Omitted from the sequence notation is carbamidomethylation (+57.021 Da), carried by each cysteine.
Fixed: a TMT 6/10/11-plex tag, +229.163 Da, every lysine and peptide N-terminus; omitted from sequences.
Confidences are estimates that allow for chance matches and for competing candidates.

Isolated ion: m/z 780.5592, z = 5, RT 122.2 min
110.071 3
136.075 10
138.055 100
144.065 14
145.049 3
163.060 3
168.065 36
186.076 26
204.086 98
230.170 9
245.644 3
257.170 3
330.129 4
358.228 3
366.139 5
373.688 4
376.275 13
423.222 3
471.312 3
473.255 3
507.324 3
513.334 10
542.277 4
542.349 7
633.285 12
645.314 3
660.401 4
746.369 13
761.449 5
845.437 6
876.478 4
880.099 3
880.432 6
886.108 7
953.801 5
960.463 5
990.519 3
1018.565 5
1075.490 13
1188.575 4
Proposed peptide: unassigned
Precursor neutral mass: 3897.760 Da

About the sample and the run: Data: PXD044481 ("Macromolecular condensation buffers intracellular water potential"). Sample species: Mus musculus. Conditions of this sample: material: primary lung fibroblasts; tmt channels: control, hypoosmotic, hyperosmotic, low temperature, high temperature (duplicates) mixed in one run. enzyme=trypsin. MS instrument: Q Exactive | fragmentation: HCD.